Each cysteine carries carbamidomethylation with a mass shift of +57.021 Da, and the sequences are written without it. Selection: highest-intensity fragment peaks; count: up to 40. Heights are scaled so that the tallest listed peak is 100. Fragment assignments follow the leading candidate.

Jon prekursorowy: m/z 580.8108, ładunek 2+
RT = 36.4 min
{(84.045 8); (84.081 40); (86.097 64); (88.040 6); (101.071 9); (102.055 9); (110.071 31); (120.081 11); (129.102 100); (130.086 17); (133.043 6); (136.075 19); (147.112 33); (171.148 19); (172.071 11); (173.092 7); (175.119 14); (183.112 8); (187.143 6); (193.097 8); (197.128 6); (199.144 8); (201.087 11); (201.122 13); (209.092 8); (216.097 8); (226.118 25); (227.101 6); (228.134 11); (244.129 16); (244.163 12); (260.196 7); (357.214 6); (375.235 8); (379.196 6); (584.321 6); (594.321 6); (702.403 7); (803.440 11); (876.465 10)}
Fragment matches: 147.112 = y1, 260.196 = y2, 702.403 = y6, 201.122 = b2, 129.102 = y1-H2O, 130.086 = y1-NH3, 357.214 = y3-NH3, 183.112 = b2-H2O, 84.045 = imm(E-H2O), 84.081 = imm(K-NH3), 86.097 = imm(L/I), 101.071 = imm(Q), 102.055 = imm(E)
Potential peptides:
1) SIEESIQNLK (75%)

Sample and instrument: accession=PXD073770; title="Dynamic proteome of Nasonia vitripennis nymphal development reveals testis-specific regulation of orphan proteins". Organism(s): Nasonia vitripennis. For digestion, trypsin was used. Tandem mass spectra were obtained on Q Exactive HF.